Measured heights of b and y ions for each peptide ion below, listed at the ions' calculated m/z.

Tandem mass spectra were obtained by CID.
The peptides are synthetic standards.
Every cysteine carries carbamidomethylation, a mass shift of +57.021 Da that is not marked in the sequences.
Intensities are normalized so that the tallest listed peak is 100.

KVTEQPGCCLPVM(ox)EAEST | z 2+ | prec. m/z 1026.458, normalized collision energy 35
329.218;1 b3, 336.140;1 y3, 407.177;1 y4, 458.261;5 b4, 536.220;2 y5, 586.320;26 b5, 587.273;8 b10++, 635.800;1 b11++
683.255;8 y6, 683.372;8 b6, 685.334;1 b12++, 740.394;3 b7, 758.852;2 b13++, 782.324;1 y7, 823.373;9 b14++, 858.891;20 b15++
879.376;63 y8, 900.424;13 b8, 923.413;56 b16++, 966.929;38 b17++, 992.461;9 y9, 1060.455;14 b9, 1152.491;6 y10, 1173.539;100 b10
1270.592;1 b11, 1312.522;3 y11, 1369.543;23 y12, 1369.660;23 b12, 1466.596;54 y13, 1516.696;9 b13, 1594.655;6 y14, 1645.738;4 b14
1716.775;2 b15, 1723.697;1 y15, 1824.745;2 y16, 1845.818;1 b16, 1923.813;1 y17, 1932.850;1 b17

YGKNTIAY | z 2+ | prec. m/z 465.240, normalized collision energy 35
182.081;63 y1, 221.092;2 b2, 253.118;55 y2, 339.184;3 b6++, 349.187;3 b3, 366.202;14 y3, 374.703;12 b7++, 383.708;1 y7++
564.278;4 b5, 581.293;1 y5, 677.362;77 b6, 709.388;7 y6, 748.399;100 b7, 766.409;9 y7

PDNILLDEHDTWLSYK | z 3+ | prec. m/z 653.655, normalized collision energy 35
199.108;1 y3++, 213.087;8 b2, 310.176;5 y2, 327.130;17 b3, 397.208;10 y3, 399.213;1 y6++, 440.214;14 b4, 510.292;9 y4
524.259;5 b9++, 525.256;28 y8++, 553.298;10 b5, 581.772;12 b10++, 589.777;27 y9++, 632.296;8 b11++, 647.291;10 y10++, 666.382;6 b6
696.372;7 y5, 703.833;39 y11++, 725.336;3 b12++, 760.375;100 y12++, 781.409;27 b7, 797.419;14 y6, 816.917;30 y13++, 825.394;3 b14++
873.938;81 y14++, 906.926;1 b15++, 910.452;3 b8, 912.446;22 y7, 931.452;62 y15++, 1047.510;1 b9, 1049.505;6 y8, 1162.537;1 b10
1178.548;3 y9, 1263.585;1 b11, 1293.575;5 y10, 1406.659;2 y11, 1449.664;1 b12, 1519.743;1 y12, 1562.749;1 b13, 1632.827;1 y13
1649.781;1 b14

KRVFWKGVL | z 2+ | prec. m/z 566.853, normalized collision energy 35
231.170;1 y2, 266.174;1 b4++, 285.203;3 b2, 288.192;1 y3, 359.213;1 b5++, 375.221;1 y6++, 384.272;1 b3, 416.287;4 y4
423.261;35 b6++, 451.772;13 b7++, 501.306;100 b8++, 502.806;4 y8++, 531.340;6 b4, 602.366;1 y5, 717.419;13 b5, 749.434;1 y6
845.514;18 b6, 848.503;2 y7, 902.536;3 b7, 1001.604;1 b8, 1004.604;1 y8

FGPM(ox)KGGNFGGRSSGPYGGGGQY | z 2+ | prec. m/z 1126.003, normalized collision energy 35
367.161;2 y3, 424.183;1 y4, 449.185;6 b4, 481.204;2 y5, 538.226;14 y6, 577.280;11 b5, 593.268;1 y12++, 634.302;5 b6
650.289;1 y14++, 655.309;1 b13++, 691.323;2 b7, 698.825;1 b14++, 701.289;4 y7, 727.336;1 b15++, 780.845;5 y16++, 798.342;23 y8
805.366;7 b8, 809.356;5 y17++, 837.866;6 y18++, 855.363;28 y9, 857.394;7 b17++, 885.904;12 b18++, 901.914;28 y19++, 914.415;10 b19++
942.395;18 y10, 942.926;18 b20++, 952.435;11 b9, 971.437;15 b21++, 975.432;3 y20++, 1009.456;7 b10, 1023.958;70 y21++, 1029.427;16 y11
1035.466;81 b22++, 1052.469;19 y22++, 1066.477;4 b11, 1185.528;9 y12, 1222.579;13 b12, 1242.550;20 y13, 1299.571;42 y14, 1309.611;7 b13
1396.643;10 b14, 1446.640;29 y15, 1453.664;15 b15, 1550.717;2 b16, 1560.683;12 y16, 1617.704;23 y17, 1674.725;100 y18, 1713.780;13 b17
1770.802;2 b18, 1802.820;14 y19, 1884.845;1 b20, 1941.866;1 b21, 1949.856;2 y20

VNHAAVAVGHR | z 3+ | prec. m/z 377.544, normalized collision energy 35
156.593;5 y2++, 175.119;4 y1, 176.092;1 b3++, 185.103;5 y3++, 214.119;8 b2, 234.638;31 y4++, 247.130;1 b5++, 270.156;31 y5++
296.664;4 b6++, 312.178;12 y2, 319.690;6 y6++, 332.182;16 b7++, 351.178;5 b3, 355.209;2 y7++, 369.199;100 y3, 381.716;1 b8++
390.727;12 y8++, 410.227;2 b9++, 422.215;2 b4, 459.257;70 y9++, 468.268;40 y4, 478.757;3 b10++, 493.252;14 b5, 516.278;20 y10++
539.305;18 y5, 592.320;19 b6, 638.373;1 y6, 663.357;41 b7, 709.410;2 y7, 762.426;2 b8, 780.448;1 y8, 819.447;1 b9

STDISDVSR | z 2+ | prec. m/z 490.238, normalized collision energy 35
175.119;2 y1, 189.087;20 b2, 262.151;12 y2, 282.143;3 y5++, 304.114;23 b3, 338.685;1 y6++, 361.219;7 y3, 417.198;41 b4
446.722;7 y8++, 476.246;19 y4, 504.230;8 b5, 563.278;100 y5, 619.257;4 b6, 676.362;23 y6, 718.325;6 b7, 791.389;79 y7
805.357;3 b8, 892.437;1 y8

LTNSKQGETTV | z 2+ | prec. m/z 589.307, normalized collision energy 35
215.139;14 b2, 219.134;22 y2, 320.182;17 y3, 329.182;6 b3, 365.198;1 b7++, 381.703;1 y7++, 416.214;17 b4, 425.219;3 y8++
449.224;2 y4, 480.243;12 b9++, 482.241;51 y9++, 506.246;12 y5, 530.767;100 b10++, 532.765;46 y10++, 544.309;36 b5, 634.304;23 y6
672.367;17 b6, 729.389;9 b7, 762.399;27 y7, 849.431;33 y8, 858.432;54 b8, 959.479;54 b9, 963.474;66 y9, 1060.527;6 b10
1064.522;25 y10

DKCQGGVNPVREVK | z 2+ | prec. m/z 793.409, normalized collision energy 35
244.129;1 b2, 246.181;2 y2, 373.169;1 b7++, 375.224;2 y3, 404.160;3 b3, 421.248;1 y7++, 430.190;1 b8++, 499.293;1 y9++
528.251;1 b10++, 531.325;6 y4, 532.218;4 b4, 589.240;3 b5, 591.833;2 y11++, 606.301;3 b11++, 630.393;2 y5, 646.261;2 b6
670.822;18 b12++, 671.848;33 y12++, 720.357;58 b13++, 727.446;39 y6, 735.896;100 y13++, 745.330;6 b7, 841.489;16 y7, 859.373;11 b8
940.557;4 y8, 956.425;1 b9, 997.579;6 y9, 1054.600;19 y10, 1055.494;10 b10, 1182.659;9 y11, 1211.595;4 b11, 1340.638;8 b12
1342.690;4 y12, 1439.706;4 b13

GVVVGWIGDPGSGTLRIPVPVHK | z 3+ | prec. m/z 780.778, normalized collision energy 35
256.166;2 b3, 284.172;1 y2, 290.184;1 y5++, 355.234;3 b4, 383.240;1 y3, 395.253;1 y7++, 412.255;5 b5, 473.303;1 y8++
480.293;5 y4, 579.361;2 y5, 580.369;6 y10++, 598.335;17 b6, 652.396;8 y12++, 676.414;8 y6, 680.907;8 y13++, 711.419;34 b7
729.433;83 y14++, 768.440;10 b8, 789.498;1 y7, 815.457;100 y16++, 832.960;4 b17++, 871.999;60 y17++, 881.486;1 b18++, 883.467;12 b9
945.599;2 y8, 965.039;19 y18++, 979.547;3 b20++, 980.520;4 b10, 993.550;81 y19++, 1037.542;4 b11, 1043.084;22 y20++, 1058.683;3 y9
1092.618;2 y21++, 1097.610;8 b22++, 1124.573;1 b12, 1181.595;1 b13, 1216.752;1 y11, 1282.643;1 b14, 1303.784;1 y12, 1360.806;1 y13
1395.727;1 b15, 1457.859;1 y14, 1572.886;1 y15

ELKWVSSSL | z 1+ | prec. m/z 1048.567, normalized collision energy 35
306.166;1 y3, 371.229;10 b3, 393.198;3 y4, 492.266;8 y5, 557.308;43 b4, 656.377;100 b5, 678.346;42 y6, 743.409;32 b6
806.441;49 y7, 830.441;41 b7, 917.473;63 b8, 919.525;22 y8

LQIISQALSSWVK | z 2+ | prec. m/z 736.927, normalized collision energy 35
242.150;19 b2, 246.181;3 y2, 355.234;25 b3, 360.208;1 y6++, 432.261;7 y3, 468.318;9 b4, 519.293;16 y4, 555.350;11 b5
559.814;2 y10++, 606.325;22 y5, 616.356;18 y11++, 680.385;8 y12++, 683.409;10 b6, 719.409;100 y6, 754.446;5 b7, 790.446;23 y7
867.530;9 b8, 918.504;33 y8, 954.562;6 b9, 1005.536;64 y9, 1041.594;3 b10, 1118.620;40 y10, 1227.673;3 b11, 1231.704;36 y11
1326.742;7 b12

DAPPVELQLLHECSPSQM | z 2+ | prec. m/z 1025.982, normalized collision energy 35
365.149;1 y3, 381.177;1 b4, 462.202;15 y4, 480.245;1 b5, 549.234;6 y5, 601.271;1 y10++, 607.332;1 b11++, 609.288;2 b6
665.300;1 y11++, 709.264;2 y6, 722.372;3 b7, 751.869;1 b13++, 786.363;1 y13++, 795.385;1 b14++, 835.897;1 y14++, 838.307;2 y7
843.911;1 b15++, 850.430;3 b8, 887.427;3 b16++, 932.950;100 y16++, 951.457;24 b17++, 963.515;6 b9, 968.469;2 y17++, 975.366;10 y8
1076.599;6 b10, 1088.450;5 y9, 1201.534;4 y10, 1213.658;3 b11, 1329.593;3 y11, 1342.700;3 b12, 1442.677;2 y12, 1502.731;10 b13
1571.719;6 y13, 1589.763;23 b14, 1670.788;1 y14, 1686.816;1 b15, 1767.840;1 y15, 1773.848;1 b16

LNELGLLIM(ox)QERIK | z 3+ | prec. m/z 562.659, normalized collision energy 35
208.653;1 y3++, 228.134;9 b2, 260.197;1 y2, 273.174;1 y4++, 337.203;1 y5++, 357.177;7 b3, 410.721;1 y6++, 416.298;1 y3
467.263;3 y7++, 470.261;4 b4, 523.805;7 y8++, 527.282;1 b5, 545.341;2 y4, 580.347;5 y9++, 608.858;81 y10++, 640.366;1 b6
665.400;36 y11++, 673.399;1 y5, 713.890;1 b12++, 729.921;100 y12++, 753.451;1 b7, 770.432;1 b13++, 786.943;38 y13++, 820.435;1 y6
866.535;1 b8, 933.519;1 y7, 1013.570;1 b9, 1046.603;1 y8, 1270.671;1 b11, 1426.772;1 b12